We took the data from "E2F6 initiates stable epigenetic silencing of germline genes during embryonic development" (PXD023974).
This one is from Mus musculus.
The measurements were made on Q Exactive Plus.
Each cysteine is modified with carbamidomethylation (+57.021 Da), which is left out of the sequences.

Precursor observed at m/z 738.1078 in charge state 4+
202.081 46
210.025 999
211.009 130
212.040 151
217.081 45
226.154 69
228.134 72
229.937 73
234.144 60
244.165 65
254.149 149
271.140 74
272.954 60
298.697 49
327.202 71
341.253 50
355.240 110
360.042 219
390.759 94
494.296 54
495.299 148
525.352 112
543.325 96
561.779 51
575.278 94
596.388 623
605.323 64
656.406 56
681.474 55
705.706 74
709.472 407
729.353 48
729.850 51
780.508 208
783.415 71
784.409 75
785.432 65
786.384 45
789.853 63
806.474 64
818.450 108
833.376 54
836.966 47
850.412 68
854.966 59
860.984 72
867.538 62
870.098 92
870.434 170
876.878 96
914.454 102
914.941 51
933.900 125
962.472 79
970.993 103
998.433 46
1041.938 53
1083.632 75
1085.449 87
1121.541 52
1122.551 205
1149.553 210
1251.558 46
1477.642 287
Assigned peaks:
234.144 y2 +SK
605.323 y5 +NEK
962.472 y8 +EEV
1251.558 y10 +EC
1477.642 y12 +PE
789.853 y13++ +T
833.376 y14++ +S
876.878 y15++ +S
933.900 y16++ +N
998.433 y17++ +E
1041.938 y18++ +S
1085.449 y19++ +S
525.352 b5
596.388 b6 +A
298.697 b6++
709.472 b7 +L
355.240 b7++
780.508 b8 +A
390.759 b8++
867.538 b9 +S
1083.632 b11 +SE
785.432 b16++
914.454 b18++ +EE
681.474 a7
202.081 int(NS)
217.081 int(SE)
327.202 int(AALA)
914.941 b18++ iso1
Sequences that fit: {"RLAALALASSENSSTPEECEEVNEKSK": "high"}
Modifications: only the fixed ones
Theoretical neutral mass: 2948.4033 Da
Error: -0.4 ppm
Cleavages seen: 17 of 26
Protein: Nucleolar protein 56 (Nop56, Q9D6Z1)
Location: 453-479
Taxon: Mus musculus
Residues whose order the peaks leave open: R1-L5, E20-V22, N23-K25, S26-K27